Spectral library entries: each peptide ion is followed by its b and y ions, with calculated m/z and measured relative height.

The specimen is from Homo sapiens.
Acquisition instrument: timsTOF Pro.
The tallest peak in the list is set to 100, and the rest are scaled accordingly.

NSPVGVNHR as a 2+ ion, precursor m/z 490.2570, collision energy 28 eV
312.178[56] (y2)
426.221[80] (y3)
582.311[100] (y5)
681.379[57] (y6)
778.432[39] (y7)

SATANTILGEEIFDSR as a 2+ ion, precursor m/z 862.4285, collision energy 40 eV
377.178[45] (y3)
524.246[63] (y4)
546.252[50] (b6)
637.330[34] (y5)
659.336[72] (b7)
766.373[15] (y6)
772.420[56] (b8)
829.441[31] (b9)
895.416[43] (y7)
952.437[100] (y8)
958.484[34] (b10)
1065.521[48] (y9)
1178.605[54] (y10)
1279.653[30] (y11)

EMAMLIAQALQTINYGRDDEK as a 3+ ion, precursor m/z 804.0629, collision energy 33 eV
332.127[78] (b3)
498.723[13] (y8^2)
576.252[55] (b5)
669.818[76] (y11^2)
719.332[50] (y6)
825.908[72] (y14^2)
861.426[56] (y15^2)
888.432[36] (b8)
917.968[100] (y16^2)
974.510[64] (y17^2)
1075.549[43] (y19^2)
1210.570[24] (y10)

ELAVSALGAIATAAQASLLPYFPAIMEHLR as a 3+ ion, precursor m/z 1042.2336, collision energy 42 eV
554.305[60] (y4)
684.393[56] (b7)
687.355[100] (y11^2)
979.022[57] (y17^2)
1221.154[75] (y23^2)
1277.696[69] (y24^2)
1373.703[16] (y11)

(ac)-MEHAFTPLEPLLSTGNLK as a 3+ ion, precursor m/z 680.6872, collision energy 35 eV
260.197[84] (y2)
374.240[100] (y3)
431.261[89] (y4)
440.160[60] (b3)
511.197[42] (b4)
619.341[48] (y6)
658.265[25] (b5)
732.425[33] (y7)
759.313[43] (b6)
942.562[55] (y9)
969.450[55] (b8)
1098.492[60] (b9)

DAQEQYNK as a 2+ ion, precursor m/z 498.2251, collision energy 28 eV
261.156[67] (y2)
424.219[48] (y3)
552.278[100] (y4)
681.320[56] (y5)
809.379[78] (y6)

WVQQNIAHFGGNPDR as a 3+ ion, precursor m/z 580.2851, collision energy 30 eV
290.146[19] (y2)
387.199[27] (y3)
485.728[37] (y9^2)
542.270[33] (y10^2)
599.292[32] (y11^2)
615.284[33] (y6)
663.321[43] (y12^2)
727.350[29] (y13^2)
762.353[100] (y7)
769.399[21] (b6)
776.884[30] (y14^2)
899.412[30] (y8)
970.449[15] (y9)
1083.533[13] (y10)
1197.576[13] (y11)
1325.635[6] (y12)

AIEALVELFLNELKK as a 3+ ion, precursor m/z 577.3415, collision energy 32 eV
314.171[100] (b3)
388.292[44] (y3)
502.811[80] (y8^2)
517.334[6] (y4)
631.377[80] (y5)
673.408[81] (y11^2)
726.403[47] (b7)
744.461[69] (y6)
773.448[36] (y13^2)
891.530[61] (y7)
1004.614[38] (y8)
1133.656[95] (y9)
1232.725[38] (y10)

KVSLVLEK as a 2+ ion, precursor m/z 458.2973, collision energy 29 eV
228.171[61] (b2)
389.239[63] (y3)
428.287[33] (b4)
488.308[44] (y4)
527.355[41] (b5)
601.392[45] (y5)
640.439[44] (b6)
688.424[100] (y6)
769.482[40] (b7)
787.492[31] (y7)

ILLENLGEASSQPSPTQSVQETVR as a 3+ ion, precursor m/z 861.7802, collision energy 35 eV
375.235[46] (y3)
469.302[46] (b4)
504.278[39] (y4)
572.801[44] (y10^2)
583.345[10] (b5)
616.318[61] (y11^2)
632.336[83] (y5)
664.844[100] (y12^2)
696.429[57] (b6)
731.405[32] (y6)
753.451[36] (b7)
772.389[47] (y14^2)
818.437[35] (y7)
882.493[41] (b8)
944.456[42] (y18^2)
946.495[46] (y8)
953.530[22] (b9)
1040.562[60] (b10)
1047.543[33] (y9)
1122.541[36] (y21^2)
1127.594[22] (b11)
1144.596[28] (y10)
1231.628[44] (y11)
1255.653[20] (b12)
1328.680[41] (y12)
1456.739[31] (y13)
1637.838[46] (b16)

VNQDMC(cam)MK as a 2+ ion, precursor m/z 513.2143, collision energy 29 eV
438.184[100] (y3)
569.224[32] (y4)
684.251[40] (y5)
812.310[87] (y6)
926.353[71] (y7)

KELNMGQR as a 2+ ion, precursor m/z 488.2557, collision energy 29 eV
360.199[40] (y3)
371.229[30] (b3)
491.239[26] (y4)
605.282[28] (y5)
718.366[33] (y6)
847.409[100] (y7)